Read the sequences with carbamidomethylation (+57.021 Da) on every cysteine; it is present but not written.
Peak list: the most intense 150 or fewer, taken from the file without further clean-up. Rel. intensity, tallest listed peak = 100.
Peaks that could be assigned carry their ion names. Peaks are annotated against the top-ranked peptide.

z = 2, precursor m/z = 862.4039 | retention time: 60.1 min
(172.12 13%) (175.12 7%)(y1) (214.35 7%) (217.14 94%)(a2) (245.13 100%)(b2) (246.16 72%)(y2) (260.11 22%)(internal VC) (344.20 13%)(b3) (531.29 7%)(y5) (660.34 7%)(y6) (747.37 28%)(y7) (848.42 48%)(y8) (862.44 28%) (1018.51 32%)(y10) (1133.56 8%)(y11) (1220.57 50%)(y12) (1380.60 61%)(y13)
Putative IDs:
* MLVCSDGLTSEVADAR [99%]
Modifications: only the fixed ones; Theoretical neutral mass: 1722.7917 Da; Precursor mass error: +0.9 ppm; Share of listed intensity explained: 92%; Bond coverage: 11 of 15; Source protein: Serine/threonine protein phosphatase (MLI01_16190, A0A4Y4B8X0); Protein positions: 186-201; Measured neutral mass: 1722.793 Da; Order taken from the database: M1-L2, G7-L8, V12-D14

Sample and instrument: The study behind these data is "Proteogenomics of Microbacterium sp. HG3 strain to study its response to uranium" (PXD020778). The sample derives from Microbacterium sp. Sample conditions: strain: HG3. Peptides were produced with trypsin as the protease. Instrument for these spectra: Q Exactive HF.